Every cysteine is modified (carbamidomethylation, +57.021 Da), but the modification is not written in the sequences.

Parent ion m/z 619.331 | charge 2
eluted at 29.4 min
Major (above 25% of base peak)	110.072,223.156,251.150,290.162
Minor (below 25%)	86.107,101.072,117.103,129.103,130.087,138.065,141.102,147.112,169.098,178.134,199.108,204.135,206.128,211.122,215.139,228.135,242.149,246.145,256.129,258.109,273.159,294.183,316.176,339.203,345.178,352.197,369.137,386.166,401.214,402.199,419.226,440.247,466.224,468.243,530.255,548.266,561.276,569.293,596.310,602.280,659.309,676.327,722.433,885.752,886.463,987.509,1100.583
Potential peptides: unknown
Neutral mass: 1236.647 Da

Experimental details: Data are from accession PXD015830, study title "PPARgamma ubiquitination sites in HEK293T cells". Taxon: Homo sapiens. The study examines how the aryl hydrocarbon receptor acts as substrate receptor of the CUL4B E3 ubiquitin ligase to target PPARgamma for degradation. Gel bands of PPARgamma from HEK293T cells were analysed by LC-MS/MS to map its ubiquitination sites. Sample conditions: strain: HEK293T. The peptides result from digestion with trypsin. Instrument of acquisition: Q Exactive.